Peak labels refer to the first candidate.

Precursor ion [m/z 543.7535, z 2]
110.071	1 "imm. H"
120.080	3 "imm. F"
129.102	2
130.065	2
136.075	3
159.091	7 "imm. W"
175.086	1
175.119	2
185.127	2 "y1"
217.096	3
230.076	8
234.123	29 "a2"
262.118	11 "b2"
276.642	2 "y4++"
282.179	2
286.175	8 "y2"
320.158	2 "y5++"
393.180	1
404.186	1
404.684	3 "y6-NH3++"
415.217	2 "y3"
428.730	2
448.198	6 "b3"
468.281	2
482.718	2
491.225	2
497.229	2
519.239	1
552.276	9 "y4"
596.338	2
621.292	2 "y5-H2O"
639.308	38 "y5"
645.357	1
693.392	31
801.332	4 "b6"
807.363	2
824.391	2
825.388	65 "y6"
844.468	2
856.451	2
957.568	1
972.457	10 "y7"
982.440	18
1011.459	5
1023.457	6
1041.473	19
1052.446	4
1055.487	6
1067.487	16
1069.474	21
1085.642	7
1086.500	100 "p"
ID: NFWSHETR[Label:13C(6)15N(4)], 99%
Mods: a heavy SILAC label on R8; Chemical formula: C42[13C]6H65N11[15N]4O14; Theoretical neutral mass: 1085.4918 Da; Cleavages seen: 7 of 7; Organism: Homo sapiens

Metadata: The specimen is from Homo sapiens. Experimental condition: strain: Jurkat T cells with heavy-labelled Raji B cells; material: PD-1-OST affinity-purified complexes from cell lysate; extract: Strep-Tactin affinity purification. The protease here was trypsin. Data acquired on Orbitrap Fusion Lumos. These are deconvoluted peaks, so an ion of higher charge, the precursor included, can appear at its 1+ m/z.